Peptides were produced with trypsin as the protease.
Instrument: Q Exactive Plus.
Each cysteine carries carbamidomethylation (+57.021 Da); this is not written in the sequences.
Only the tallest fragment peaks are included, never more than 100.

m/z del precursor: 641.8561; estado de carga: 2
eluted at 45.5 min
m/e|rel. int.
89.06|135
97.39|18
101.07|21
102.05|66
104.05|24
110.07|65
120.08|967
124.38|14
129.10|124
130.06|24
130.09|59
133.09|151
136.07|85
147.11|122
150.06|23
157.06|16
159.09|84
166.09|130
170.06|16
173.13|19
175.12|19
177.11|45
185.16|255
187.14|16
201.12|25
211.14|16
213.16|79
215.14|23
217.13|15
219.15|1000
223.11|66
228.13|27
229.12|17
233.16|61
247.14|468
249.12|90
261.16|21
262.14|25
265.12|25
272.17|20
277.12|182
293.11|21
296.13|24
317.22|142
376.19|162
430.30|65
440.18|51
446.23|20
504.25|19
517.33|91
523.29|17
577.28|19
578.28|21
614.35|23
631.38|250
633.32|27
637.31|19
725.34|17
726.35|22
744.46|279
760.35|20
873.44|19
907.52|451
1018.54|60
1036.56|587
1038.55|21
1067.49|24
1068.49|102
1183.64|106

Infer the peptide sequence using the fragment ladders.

Precursor record: m/z 641.8561 | charge 2+ | neutral mass 1281.698 Da.

y-ion ladder, read starting at the C-terminus, from H2O plus a proton (19.018):
y1 147.11: +128.09 = K
y3 317.22: +170.11 = a gap that could be A + V, or G + L/I
y4 430.30: +113.08 = L/I
y5 517.33: +87.03 = S
y6 631.38: +114.05 = N
y7 744.46: +113.08 = L/I
y8 907.52: +163.06 = Y
y9 1036.56: +129.04 = E
y10 1183.64: +147.08 = F
Whole peptide (MH+) minus the last y ion: 99.06 = V

b fragments, read from the N-terminus, starting with one proton (1.007):
b2 247.14: +246.13 = a gap that could be F + V
b3 376.19: +129.05 = E

Result: VFEYLNSL<170.11>K, incomplete where a mass is shown. L stands for leucine or isoleucine, which have the same mass.

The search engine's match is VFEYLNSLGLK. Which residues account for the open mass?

170.11 Da is GL, whose residues add up to 170.106.
Calculated mass 1281.697 Da; observed 1281.698 Da.

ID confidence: 99%
Annotated peaks:
102.05 immonium E
120.08 immonium F
129.10 y1-H2O+
130.09 y1-NH3+
136.07 immonium Y
147.11 y1+
173.13 SL-CO internal
201.12 SL internal
219.15 a2+
228.13 LN internal
247.14 b2+
249.12 FE-CO internal
265.12 EY-CO internal
277.12 FE internal
293.11 EY internal
317.22 y3+
376.19 b3+
430.30 y4+
440.18 FEY internal
517.33 y5+
614.35 y6-NH3+
631.38 y6+
744.46 y7+
907.52 y8+
1018.54 y9-H2O+
1036.56 y9+
1183.64 y10+